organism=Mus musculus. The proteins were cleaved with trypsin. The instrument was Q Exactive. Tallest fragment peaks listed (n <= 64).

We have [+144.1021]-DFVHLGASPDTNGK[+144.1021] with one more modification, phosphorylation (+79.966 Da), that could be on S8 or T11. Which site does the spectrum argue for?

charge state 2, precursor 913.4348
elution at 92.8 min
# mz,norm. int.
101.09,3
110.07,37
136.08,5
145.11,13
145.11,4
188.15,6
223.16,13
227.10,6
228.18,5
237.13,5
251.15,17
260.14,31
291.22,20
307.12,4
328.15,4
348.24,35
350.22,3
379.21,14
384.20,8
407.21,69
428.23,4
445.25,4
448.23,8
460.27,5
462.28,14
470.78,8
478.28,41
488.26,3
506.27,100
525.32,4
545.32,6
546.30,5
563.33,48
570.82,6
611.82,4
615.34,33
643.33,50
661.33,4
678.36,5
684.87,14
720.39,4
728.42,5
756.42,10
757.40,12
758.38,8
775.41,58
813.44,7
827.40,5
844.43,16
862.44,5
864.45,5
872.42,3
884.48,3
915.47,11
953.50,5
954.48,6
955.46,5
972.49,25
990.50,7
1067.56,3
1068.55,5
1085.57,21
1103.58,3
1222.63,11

The modification sits at S8, so the peptide is [+144.1021]-DFVHLGAS[+79.9663]PDTNGK[+144.1021]. Fits S8, not T11: y4 at 563.33, y5 at 678.36 and y6 at 775.41.

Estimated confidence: fairly high
Fragment ions: 110.07 [immonium H] | 145.11 [whole tag] | 223.16 [int(HL-CO)] | 237.13 [int(VH)] | 251.15 [int(HL)] | 260.14 [b1] | 291.22 [y1] | 348.24 [y2] | 350.22 [int(VHL)] | 379.21 [a2] | 384.20 [int(FVH)] | 407.21 [b2] | 445.25 [y3-NH3] | 462.28 [y3] | 478.28 [a3] | 488.26 [b3-H2O] | 506.27 [b3] | 545.32 [y4-H2O] | 546.30 [y4-NH3] | 563.33 [y4] | 611.82 [y11-H3PO4²⁺] | 615.34 [a4] | 643.33 [b4] | 661.33 [y5-NH3] | 678.36 [y5] | 728.42 [a5] | 756.42 [b5] | 757.40 [y6-H2O] | 758.38 [y6-NH3] | 775.41 [y6] | 813.44 [b6] | 844.43 [y7-H3PO4] | 864.45 [precursor-H3PO4²⁺] | 884.48 [b7] | 915.47 [y8-H3PO4] | 953.50 [b8-H3PO4] | 972.49 [y9-H3PO4] | 1085.57 [y10-H3PO4] | 1222.63 [y11-H3PO4]